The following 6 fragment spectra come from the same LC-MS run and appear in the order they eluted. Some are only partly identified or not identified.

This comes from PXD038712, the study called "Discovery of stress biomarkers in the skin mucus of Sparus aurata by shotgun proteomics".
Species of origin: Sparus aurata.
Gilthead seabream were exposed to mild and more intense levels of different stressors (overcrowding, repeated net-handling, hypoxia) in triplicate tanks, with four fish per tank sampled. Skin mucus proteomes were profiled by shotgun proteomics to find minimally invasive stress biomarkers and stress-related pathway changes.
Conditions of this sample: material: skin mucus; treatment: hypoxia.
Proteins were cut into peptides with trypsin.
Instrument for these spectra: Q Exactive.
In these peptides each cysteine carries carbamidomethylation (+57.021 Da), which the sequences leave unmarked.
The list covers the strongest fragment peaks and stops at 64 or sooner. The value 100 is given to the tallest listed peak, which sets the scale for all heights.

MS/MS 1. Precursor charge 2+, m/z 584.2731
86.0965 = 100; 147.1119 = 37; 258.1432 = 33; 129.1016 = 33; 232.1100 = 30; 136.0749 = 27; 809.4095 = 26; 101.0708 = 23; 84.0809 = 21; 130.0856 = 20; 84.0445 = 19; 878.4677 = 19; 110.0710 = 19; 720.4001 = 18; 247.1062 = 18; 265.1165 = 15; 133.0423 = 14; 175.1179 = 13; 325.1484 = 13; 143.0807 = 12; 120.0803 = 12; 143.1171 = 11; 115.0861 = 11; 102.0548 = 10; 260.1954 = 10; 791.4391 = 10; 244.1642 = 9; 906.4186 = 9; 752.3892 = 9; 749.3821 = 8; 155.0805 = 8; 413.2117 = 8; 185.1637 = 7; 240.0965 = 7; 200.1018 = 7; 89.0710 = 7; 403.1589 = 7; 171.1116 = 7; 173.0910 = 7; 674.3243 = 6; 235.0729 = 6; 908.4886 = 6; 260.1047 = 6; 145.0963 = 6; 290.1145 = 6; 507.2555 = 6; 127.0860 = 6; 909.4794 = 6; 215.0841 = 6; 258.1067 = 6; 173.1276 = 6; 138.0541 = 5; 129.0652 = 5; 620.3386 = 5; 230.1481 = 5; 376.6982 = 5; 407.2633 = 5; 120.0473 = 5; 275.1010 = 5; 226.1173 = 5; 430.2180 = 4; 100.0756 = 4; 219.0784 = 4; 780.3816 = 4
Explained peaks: no ion series assigned
Candidates, best first: unassigned

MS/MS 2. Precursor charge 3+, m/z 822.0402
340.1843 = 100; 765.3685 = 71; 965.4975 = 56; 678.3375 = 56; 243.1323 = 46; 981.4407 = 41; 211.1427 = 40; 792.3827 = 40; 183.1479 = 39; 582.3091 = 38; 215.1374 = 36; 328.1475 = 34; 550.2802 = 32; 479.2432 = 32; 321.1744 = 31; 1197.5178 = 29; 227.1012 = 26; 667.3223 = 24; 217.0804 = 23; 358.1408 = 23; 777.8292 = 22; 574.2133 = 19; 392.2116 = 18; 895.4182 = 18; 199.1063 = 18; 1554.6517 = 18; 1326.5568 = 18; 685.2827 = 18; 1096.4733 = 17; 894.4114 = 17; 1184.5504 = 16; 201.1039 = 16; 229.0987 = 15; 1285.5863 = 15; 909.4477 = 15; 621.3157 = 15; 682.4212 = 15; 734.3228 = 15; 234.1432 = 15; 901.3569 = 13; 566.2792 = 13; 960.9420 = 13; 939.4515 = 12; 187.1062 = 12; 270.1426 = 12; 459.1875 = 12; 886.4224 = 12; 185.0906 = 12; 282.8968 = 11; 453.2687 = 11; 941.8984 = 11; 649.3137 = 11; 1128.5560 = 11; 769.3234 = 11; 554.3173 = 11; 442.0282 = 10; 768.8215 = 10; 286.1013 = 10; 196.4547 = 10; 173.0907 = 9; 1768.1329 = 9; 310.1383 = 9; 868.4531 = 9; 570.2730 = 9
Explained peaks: no ion series assigned
Candidates, best first: unidentified

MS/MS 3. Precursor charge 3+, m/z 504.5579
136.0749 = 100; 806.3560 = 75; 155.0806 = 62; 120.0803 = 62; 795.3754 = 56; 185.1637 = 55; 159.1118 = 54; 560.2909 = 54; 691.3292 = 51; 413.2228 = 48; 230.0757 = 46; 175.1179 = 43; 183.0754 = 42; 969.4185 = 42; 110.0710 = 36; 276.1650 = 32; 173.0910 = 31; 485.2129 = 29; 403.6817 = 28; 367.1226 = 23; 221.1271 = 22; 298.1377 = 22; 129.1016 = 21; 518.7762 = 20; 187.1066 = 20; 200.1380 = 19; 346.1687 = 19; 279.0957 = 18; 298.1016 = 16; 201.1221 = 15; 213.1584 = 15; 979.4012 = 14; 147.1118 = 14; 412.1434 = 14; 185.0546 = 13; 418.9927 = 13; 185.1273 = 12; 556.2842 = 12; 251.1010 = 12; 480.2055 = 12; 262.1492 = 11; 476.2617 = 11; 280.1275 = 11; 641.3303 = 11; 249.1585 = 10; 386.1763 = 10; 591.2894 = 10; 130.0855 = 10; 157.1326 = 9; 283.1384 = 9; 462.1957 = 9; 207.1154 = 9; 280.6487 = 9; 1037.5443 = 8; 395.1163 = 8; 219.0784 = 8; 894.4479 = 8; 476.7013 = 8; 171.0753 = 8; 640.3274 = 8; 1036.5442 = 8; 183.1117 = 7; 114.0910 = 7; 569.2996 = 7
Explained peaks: no ion series assigned
Candidates, best first: unknown

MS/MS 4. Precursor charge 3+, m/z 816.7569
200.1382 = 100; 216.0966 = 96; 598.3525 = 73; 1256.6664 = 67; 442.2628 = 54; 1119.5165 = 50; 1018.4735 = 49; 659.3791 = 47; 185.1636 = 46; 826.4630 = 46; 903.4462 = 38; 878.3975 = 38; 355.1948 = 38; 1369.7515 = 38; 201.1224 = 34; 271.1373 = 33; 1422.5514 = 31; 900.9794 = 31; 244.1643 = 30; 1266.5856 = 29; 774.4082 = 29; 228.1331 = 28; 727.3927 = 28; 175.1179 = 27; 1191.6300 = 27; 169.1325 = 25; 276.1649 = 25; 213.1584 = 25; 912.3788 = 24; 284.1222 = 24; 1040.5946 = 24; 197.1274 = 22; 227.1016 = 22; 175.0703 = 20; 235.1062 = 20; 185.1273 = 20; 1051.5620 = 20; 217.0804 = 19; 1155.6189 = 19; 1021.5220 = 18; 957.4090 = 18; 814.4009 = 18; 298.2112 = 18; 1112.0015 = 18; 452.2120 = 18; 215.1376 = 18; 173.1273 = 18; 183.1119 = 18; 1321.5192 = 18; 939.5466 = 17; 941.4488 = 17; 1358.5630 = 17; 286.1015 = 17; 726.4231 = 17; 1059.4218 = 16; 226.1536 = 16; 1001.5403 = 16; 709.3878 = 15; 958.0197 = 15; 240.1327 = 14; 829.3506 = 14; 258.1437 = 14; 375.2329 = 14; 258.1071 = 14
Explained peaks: no ion series assigned
Candidates, best first: no confident match

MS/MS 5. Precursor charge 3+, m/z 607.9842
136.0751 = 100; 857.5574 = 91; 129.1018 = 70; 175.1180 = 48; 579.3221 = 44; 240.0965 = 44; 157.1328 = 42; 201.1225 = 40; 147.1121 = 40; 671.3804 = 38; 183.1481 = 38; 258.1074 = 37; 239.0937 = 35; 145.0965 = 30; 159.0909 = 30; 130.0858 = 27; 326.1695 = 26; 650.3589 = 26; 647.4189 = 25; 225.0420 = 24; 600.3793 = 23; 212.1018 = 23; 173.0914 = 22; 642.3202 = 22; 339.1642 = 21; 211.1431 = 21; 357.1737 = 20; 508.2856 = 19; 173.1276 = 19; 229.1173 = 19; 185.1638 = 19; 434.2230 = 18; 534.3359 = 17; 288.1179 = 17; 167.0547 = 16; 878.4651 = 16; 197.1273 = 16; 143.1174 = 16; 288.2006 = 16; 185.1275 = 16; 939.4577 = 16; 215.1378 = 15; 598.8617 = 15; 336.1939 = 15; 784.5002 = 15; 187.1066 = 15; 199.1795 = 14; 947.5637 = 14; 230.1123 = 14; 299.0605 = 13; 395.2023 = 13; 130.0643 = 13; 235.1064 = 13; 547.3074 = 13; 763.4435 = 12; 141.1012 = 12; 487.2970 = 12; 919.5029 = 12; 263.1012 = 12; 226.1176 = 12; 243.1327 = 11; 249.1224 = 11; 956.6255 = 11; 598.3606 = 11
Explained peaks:
m/z 175.1180: y(1)+
m/z 395.2023: y(3)+
m/z 508.2856: y(4)+
m/z 579.3221: y(5)+
m/z 650.3589: y(6)+
m/z 763.4435: y(7)+
m/z 878.4651: y(8)+
m/z 136.0751: Imm-Y
Candidates, best first:
1) NNKFETPLDLAALYGR - 45%
2) LSCDIGVISVQAALYGR - 40%
More than one sequence is compatible with the scan.

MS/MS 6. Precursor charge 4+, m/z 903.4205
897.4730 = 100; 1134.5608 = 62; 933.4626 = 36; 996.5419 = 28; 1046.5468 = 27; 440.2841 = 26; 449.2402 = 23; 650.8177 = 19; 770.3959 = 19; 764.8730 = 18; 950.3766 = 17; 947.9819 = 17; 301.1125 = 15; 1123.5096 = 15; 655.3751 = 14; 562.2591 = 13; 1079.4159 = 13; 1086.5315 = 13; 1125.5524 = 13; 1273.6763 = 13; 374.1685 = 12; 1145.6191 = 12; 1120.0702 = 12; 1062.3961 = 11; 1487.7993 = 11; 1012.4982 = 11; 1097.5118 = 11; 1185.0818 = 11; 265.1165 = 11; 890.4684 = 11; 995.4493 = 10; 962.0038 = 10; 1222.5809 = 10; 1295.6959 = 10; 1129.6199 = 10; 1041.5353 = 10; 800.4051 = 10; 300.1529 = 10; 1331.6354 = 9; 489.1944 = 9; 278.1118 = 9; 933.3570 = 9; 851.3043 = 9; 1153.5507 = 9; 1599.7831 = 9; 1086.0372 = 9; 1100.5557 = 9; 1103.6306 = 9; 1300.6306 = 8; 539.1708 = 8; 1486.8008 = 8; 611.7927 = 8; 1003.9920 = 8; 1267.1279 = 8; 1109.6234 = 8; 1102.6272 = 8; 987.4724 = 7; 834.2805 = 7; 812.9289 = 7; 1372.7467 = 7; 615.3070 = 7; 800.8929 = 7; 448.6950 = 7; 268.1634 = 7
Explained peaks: no ion series assigned
Candidates, best first: none found